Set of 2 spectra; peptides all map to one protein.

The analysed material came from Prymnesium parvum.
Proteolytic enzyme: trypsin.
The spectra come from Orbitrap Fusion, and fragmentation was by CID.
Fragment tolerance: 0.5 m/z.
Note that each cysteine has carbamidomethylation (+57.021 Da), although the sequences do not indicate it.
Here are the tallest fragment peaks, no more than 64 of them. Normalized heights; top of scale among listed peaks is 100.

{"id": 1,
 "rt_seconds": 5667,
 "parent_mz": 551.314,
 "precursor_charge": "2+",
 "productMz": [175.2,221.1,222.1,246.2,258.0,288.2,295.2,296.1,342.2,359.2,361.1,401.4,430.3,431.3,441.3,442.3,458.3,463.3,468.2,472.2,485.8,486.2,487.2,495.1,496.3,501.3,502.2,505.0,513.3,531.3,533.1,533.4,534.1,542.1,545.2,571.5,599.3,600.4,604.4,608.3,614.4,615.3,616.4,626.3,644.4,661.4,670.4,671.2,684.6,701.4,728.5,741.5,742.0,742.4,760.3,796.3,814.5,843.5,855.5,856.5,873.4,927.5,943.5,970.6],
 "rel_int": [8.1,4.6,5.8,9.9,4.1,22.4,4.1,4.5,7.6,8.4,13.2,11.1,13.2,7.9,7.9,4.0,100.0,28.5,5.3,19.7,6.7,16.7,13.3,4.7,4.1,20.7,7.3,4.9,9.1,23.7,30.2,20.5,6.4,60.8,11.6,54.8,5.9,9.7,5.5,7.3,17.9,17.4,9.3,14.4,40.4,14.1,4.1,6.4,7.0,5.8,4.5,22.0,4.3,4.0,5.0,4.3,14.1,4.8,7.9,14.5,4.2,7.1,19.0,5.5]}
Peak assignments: y1 at 175.2, b3 at 246.2, y2 at 288.2, b4 at 361.1, y3 at 401.4, y4-NH3 at 441.3, y4 at 458.3, y9-H2O^2 at 463.3, y9^2 at 472.2, b6-H2O at 513.3, b6 at 531.3, p-H2O^2 at 542.1, y5 at 571.5, b7-H2O at 626.3, b7 at 644.4, y6 at 684.6, b8 at 701.4, y7 at 741.5, b9-H2O at 796.3, b9 at 814.5, y8 at 856.5, b10 at 927.5, y9 at 943.5
Suggested sequence: ASSDGLIGLLR
Est. probability: 99%

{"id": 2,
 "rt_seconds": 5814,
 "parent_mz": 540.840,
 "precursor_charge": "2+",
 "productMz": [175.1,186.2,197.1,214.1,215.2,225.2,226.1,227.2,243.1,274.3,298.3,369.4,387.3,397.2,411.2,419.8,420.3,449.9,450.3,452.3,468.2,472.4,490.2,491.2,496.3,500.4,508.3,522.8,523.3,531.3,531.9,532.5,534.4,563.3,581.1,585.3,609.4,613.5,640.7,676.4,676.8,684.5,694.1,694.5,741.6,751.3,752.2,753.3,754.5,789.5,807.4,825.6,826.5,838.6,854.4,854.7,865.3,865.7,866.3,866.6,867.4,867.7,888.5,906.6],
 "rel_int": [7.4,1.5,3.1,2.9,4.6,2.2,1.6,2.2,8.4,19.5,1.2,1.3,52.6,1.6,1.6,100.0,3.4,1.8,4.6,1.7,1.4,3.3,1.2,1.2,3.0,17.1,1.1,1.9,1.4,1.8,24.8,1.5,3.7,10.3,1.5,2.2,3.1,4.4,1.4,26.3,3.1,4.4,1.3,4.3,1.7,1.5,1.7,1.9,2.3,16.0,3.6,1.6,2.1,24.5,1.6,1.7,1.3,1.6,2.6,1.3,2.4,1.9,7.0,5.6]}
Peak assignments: y1 at 175.1, a2 at 215.2, b2-H2O at 225.2, b2 at 243.1, y2 at 274.3, y3 at 387.3, y7^2 at 419.8, b4-H2O at 450.3, y4 at 500.4, p-H2O^2 at 531.9, b5-H2O at 563.3, y5 at 613.5, b6-H2O at 676.4, b6 at 694.5, b7-H2O at 789.5, y7 at 838.6, b8-H2O at 888.5, b8 at 906.6
Suggested sequence: ELPQLLLVR
Est. probability: 99%

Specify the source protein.
Myosin motor domain-containing protein (AB1Y20_023412, A0AB34JGY1).